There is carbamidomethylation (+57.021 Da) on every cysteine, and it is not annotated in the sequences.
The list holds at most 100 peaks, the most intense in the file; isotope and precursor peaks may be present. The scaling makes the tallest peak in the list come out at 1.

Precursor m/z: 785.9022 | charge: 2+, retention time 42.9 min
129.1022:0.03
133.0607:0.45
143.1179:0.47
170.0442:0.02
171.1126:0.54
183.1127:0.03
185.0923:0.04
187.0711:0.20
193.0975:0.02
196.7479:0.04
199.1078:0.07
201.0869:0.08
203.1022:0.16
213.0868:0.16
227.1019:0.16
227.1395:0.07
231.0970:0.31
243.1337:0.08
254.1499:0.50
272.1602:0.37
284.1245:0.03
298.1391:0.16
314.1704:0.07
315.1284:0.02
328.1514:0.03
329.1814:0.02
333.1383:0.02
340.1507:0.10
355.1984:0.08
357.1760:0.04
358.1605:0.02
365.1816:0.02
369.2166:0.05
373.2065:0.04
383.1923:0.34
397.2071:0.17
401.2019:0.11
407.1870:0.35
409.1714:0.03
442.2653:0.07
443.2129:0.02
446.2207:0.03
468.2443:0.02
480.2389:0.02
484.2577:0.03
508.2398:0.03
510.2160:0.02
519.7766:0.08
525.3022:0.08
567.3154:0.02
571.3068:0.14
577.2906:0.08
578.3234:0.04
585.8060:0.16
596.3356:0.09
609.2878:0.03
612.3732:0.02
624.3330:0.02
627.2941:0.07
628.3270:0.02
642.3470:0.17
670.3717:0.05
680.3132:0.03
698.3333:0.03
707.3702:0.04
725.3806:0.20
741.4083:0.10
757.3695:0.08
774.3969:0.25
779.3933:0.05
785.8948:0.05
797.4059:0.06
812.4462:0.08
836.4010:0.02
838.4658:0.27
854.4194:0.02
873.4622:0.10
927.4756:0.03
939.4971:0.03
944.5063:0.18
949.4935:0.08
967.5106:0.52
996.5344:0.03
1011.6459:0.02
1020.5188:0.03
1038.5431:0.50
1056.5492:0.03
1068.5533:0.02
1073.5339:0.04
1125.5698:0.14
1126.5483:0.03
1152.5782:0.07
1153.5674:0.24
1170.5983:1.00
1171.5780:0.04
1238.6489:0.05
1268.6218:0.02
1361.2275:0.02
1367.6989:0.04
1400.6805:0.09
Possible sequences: {"AVTEPEAVKAELEAN": 0.99}
Share of listed intensity explained: 68%; Neutral mass: 1569.790 Da; Order not fixed by the main ion series: A1-V2, K9-A10
What each peak is:
y1 133.0607
a2 143.1179
b2 171.1126
y2-NH3 187.0711
int. EP-CO 199.1078
int. EA 201.0869
int. TE-CO 203.1022
int. TE-H2O 213.0868
int. EP 227.1019
int. TE 231.0970
int. EL 243.1337
b3-H2O 254.1499
b3 272.1602
int. PEA 298.1391
int. AEL 314.1704
y3-H2O 315.1284
int. TEP 328.1514
int. KAE 329.1814
y3 333.1383
a4 373.2065
b4-H2O 383.1923
int. PEAV 397.2071
b4 401.2019
int. KAEL 442.2653
int. AELE 443.2129
y4 446.2207
b5-H2O 480.2389
int. PEAVK 525.3022
y11-NH3²⁺ 577.2906
y11²⁺ 585.8060
int. PEAVKA 596.3356
b6-H2O 609.2878
b6 627.2941
b7-H2O 680.3132
b7 698.3333
y7-NH3 757.3695
y7 774.3969
b8-H2O 779.3933
precursor²⁺ 785.8948
b8 797.4059
y8 873.4622
y9-NH3 927.4756
y9 944.5063
b10 996.5344
y10 1073.5339
b11 1125.5698
y11-H2O 1152.5782
y11-NH3 1153.5674
y11 1170.5983
b12 1238.6489
b13 1367.6989
y13 1400.6805

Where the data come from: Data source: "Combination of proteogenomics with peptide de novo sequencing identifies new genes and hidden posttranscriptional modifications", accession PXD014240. Sample from Sordaria macrospora. The sample: strain: R19027 (wild type); genotype: wild type; genome: PRJNA391581; material: mycelium; time: 7 days; medium: BMM liquid medium; method: trypsin digestion, pH 8. Digestion of the proteins employed trypsin.